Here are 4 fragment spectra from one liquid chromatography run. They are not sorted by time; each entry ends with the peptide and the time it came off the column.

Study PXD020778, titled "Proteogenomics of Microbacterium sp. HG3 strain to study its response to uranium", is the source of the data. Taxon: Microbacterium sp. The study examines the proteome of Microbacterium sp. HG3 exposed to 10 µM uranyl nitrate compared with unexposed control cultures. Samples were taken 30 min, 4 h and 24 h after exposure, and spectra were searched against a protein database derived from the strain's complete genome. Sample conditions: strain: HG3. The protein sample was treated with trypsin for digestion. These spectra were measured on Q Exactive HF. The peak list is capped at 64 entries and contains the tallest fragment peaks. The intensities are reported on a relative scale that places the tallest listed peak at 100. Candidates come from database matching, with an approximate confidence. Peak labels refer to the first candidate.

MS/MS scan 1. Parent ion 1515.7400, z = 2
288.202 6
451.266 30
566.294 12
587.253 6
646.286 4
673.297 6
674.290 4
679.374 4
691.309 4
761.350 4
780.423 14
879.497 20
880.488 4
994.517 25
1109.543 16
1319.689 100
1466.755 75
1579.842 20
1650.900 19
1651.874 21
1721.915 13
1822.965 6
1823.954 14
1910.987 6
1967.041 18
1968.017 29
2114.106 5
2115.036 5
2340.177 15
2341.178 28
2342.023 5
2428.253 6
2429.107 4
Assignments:
y2 +LR: 288.202
y3 +Y: 451.266
y4 +D: 566.294
y5 +L: 679.374
y6 +T: 780.423
y7 +V: 879.497
y8 +D: 994.517
y9 +D: 1109.543
y11 +PI: 1319.689
y12 +F: 1466.755
y13 +I: 1579.842
y14 +A: 1650.900
y15 +A: 1721.915
y16 +T: 1822.965
y18 +GS: 1967.041
y19 +F: 2114.106
y21 +PE: 2340.177
b7: 691.309
b6-NH3: 587.253
b7-H2O: 673.297
b7-NH3: 674.290
y21 13C: 2341.178
Peptide call: ATIGNM[Oxidation]SPEFGSTAAIFPIDDVTLDYLR
Chance of being right: 0.99
Recorded at 120.0 min

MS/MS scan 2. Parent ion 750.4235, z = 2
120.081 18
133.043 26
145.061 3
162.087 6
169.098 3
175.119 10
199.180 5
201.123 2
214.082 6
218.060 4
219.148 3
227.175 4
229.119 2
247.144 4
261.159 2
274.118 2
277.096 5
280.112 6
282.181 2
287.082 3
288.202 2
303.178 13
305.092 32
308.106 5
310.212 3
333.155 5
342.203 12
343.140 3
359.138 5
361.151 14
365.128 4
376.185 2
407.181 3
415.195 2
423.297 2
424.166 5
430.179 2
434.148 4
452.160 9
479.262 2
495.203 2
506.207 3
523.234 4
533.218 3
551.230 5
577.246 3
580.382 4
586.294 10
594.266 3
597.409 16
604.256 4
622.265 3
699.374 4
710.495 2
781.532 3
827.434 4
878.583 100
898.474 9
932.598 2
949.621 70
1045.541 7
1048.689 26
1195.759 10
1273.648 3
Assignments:
y1 +R: 175.119
y2 +L: 288.202
y5 +PVL: 597.409
y6 +I: 710.495
y7 +A: 781.532
y8 +P: 878.583
y9 +A: 949.621
y10 +V: 1048.689
y11 +F: 1195.759
b2 +SG: 145.061
b3 +C[Carbamidomethyl]: 305.092
b4 +F: 452.160
b5 +V: 551.230
b6 +A: 622.265
y5-NH3: 580.382
y9-NH3: 932.598
b3-H2O: 287.082
b4-H2O: 434.148
b5-H2O: 533.218
b6-H2O: 604.256
a3: 277.096
a4: 424.166
a5: 523.234
internal-AP: 169.098
internal-GC[Carbamidomethyl]: 218.060
internal-FV-CO: 219.148
internal-FV: 247.144
internal-C[Carbamidomethyl]F-CO: 280.112
internal-PAI: 282.181
internal-C[Carbamidomethyl]F: 308.106
internal-IPV: 310.212
internal-GC[Carbamidomethyl]F: 365.128
internal-IPVL: 423.297
immonium F: 120.081
immonium C(cam): 133.043
Peptide call: SGC[Carbamidomethyl]FVAPAIPVLLR
Chance of being right: 0.99
Probably co-isolated: LLDLFAQLPADQR/2 at m/z 750.42, with b2 227.175, y2 303.178, b3 342.203, y5 586.294, y7 827.434, y8 898.474, y9 1045.541, y11 1273.648
Recorded at 93.5 min

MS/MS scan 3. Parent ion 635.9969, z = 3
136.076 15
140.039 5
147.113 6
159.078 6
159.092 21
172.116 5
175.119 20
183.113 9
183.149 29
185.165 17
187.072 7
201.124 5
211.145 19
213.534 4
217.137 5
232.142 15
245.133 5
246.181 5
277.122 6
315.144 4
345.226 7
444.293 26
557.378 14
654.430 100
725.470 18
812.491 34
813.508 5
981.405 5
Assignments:
y1 +R: 175.119
y2 +G: 232.142
y3 +I: 345.226
y4 +V: 444.293
y5 +I: 557.378
y6 +P: 654.430
y7 +A: 725.470
y8 +S: 812.491
b9: 981.405
internal-AS: 159.078
internal-LS-H2O: 183.113
internal-PI-CO: 183.149
internal-GE: 187.072
internal-LS: 201.124
internal-PI: 211.145
Peptide call: FNEM[Oxidation]VASGELSAPIVIGR
Chance of being right: 0.99
Recorded at 74.8 min

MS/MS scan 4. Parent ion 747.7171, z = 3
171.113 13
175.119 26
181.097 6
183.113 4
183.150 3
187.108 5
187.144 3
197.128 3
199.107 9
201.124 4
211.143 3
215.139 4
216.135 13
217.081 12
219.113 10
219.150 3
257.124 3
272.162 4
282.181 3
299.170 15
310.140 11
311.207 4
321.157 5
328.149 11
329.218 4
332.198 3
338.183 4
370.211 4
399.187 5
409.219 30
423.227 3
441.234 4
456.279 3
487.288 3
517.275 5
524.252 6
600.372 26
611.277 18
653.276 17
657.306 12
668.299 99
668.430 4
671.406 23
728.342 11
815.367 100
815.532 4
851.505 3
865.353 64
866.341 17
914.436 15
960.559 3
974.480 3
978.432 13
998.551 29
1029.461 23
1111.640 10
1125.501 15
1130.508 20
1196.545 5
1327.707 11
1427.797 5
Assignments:
y1 +R: 175.119
y2 +Y: 338.183
y3 +A: 409.219
y4 +D: 524.252
y5 +S: 611.277
y6 +G: 668.299
y7 +F: 815.367
y8 +V: 914.436
y9 +D: 1029.461
y10 +T: 1130.508
b2 +SK: 216.135
b3 +L: 329.218
b5 +TG: 487.288
b6 +I: 600.372
b7 +A: 671.406
b10 +PTE: 998.551
b11 +I: 1111.640
b13 +TD: 1327.707
y2-NH3: 321.157
y7-H2O^2: 399.187
y13-H2O^2: 728.342
b2-NH3: 199.107
b3-H2O: 311.207
b9-H2O: 851.505
internal-GI: 171.113
internal-LT-CO: 187.144
internal-LT-H2O: 197.128
internal-LT: 215.139
internal-TD: 217.081
internal-LTG: 272.162
internal-IAP: 282.181
internal-PTE-H2O: 310.140
internal-PTE: 328.149
internal-PTEI: 441.234
internal-PTEITD: 657.306
Peptide call: SKLTGIAPTEITDVFGSDAYR
Chance of being right: 0.99
Recorded at 81.0 min